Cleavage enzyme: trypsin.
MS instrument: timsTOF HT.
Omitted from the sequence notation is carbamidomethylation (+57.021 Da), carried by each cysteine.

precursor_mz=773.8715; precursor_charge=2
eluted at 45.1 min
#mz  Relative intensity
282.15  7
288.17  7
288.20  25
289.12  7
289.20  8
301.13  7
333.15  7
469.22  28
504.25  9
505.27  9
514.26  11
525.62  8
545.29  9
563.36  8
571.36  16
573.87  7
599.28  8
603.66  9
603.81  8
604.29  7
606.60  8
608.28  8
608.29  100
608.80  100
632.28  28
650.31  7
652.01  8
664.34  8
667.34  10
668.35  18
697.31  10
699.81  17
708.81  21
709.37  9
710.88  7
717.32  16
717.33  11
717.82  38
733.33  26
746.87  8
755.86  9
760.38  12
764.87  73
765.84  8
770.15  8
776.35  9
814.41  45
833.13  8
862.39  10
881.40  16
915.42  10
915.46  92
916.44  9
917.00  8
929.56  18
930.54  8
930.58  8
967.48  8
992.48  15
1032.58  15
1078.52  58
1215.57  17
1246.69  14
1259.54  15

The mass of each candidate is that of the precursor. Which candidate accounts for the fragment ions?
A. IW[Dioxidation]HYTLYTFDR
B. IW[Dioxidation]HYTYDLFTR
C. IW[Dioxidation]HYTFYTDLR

(C)

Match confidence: probable
Fragment assignments:
* 288.20 = y2
* 301.13 = internal-HY
* 469.22 = b3
* 599.28 = y9-H2O++
* 608.29 = y9++
* 608.80 = y9++ iso1
* 632.28 = b4
* 650.31 = y5-NH3
* 667.34 = y5
* 708.81 = y10-NH3++
* 717.32 = y10++
* 733.33 = b5
* 764.87 = prec-H2O++
* 814.41 = y6
* 862.39 = b6-H2O
* 915.46 = y7
* 1078.52 = y8
* 1215.57 = y9
* 1259.54 = b9